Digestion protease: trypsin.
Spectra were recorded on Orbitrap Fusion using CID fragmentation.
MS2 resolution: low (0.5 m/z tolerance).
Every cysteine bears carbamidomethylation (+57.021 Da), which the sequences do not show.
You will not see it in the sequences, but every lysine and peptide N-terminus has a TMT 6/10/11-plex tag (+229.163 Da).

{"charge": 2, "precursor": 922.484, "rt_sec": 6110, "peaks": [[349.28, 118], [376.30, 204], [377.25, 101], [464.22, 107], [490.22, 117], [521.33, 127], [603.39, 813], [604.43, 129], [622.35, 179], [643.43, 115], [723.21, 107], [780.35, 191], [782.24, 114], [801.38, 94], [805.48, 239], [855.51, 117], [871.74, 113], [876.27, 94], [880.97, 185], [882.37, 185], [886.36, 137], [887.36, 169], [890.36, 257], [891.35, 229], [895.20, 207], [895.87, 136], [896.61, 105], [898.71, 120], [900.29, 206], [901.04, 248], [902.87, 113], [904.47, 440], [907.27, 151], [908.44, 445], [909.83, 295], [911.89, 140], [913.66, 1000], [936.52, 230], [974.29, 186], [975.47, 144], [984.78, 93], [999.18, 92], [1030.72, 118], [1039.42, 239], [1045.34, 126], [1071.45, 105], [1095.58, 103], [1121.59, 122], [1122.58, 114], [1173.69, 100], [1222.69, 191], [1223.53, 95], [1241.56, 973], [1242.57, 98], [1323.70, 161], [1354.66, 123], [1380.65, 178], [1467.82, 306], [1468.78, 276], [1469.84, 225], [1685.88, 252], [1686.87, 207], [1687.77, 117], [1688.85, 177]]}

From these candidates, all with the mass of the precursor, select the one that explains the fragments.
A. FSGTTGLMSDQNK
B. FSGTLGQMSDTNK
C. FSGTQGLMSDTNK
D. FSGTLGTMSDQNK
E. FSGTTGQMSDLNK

Option E, FSGTTGQMSDLNK.

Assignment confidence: 99%
Peak annotations: prec-18^2+ = 913.66, b10 = 1241.56, y3 = 603.39, b7 = 908.44, y12 = 1467.82, b8 = 1039.42, y5 = 805.48, y6 = 936.52, y1 = 376.30, y9 = 1222.69, b6 = 780.35, b4 = 622.35, y11 = 1380.65, y10 = 1323.70, b3 = 521.33, b11 = 1354.66, y8 = 1121.59, a1 = 349.28, y2 = 490.22, b2 = 464.22, b1 = 377.25, b10 13C = 1242.57